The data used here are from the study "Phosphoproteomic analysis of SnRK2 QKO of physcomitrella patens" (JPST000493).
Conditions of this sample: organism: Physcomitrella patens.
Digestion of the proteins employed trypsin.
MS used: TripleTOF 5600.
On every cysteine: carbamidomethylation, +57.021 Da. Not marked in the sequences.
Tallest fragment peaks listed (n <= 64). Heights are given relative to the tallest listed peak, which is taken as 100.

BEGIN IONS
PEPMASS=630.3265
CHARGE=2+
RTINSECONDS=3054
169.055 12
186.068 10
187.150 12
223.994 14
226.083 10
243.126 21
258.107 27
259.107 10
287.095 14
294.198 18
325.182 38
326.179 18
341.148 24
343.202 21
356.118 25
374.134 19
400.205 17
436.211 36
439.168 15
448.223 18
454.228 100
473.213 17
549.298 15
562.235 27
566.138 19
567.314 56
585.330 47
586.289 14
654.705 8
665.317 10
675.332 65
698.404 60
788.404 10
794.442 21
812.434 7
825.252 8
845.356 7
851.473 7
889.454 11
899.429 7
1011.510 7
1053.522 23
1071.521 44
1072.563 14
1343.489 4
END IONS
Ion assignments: 562.24 y7, 675.33 y8 +I, 788.40 y9 +I, 889.45 y10 +T, 258.11 b3 +EGA, 585.33 b6 +ITI, 698.40 b7 +I, 812.43 b9 +GG, 1071.52 b12 +GDS, 454.23 b5-H2O, 567.31 b6-H2O, 794.44 b9-H2O, 851.47 b10-H2O, 1053.52 b12-H2O, 287.10 internal GGGD
Candidates:
1) EGAITIIGGGDSVA: highly likely
Measured neutral mass: 1258.638 Da; Order taken from the database: E1-A3, G10-S12, V13-A14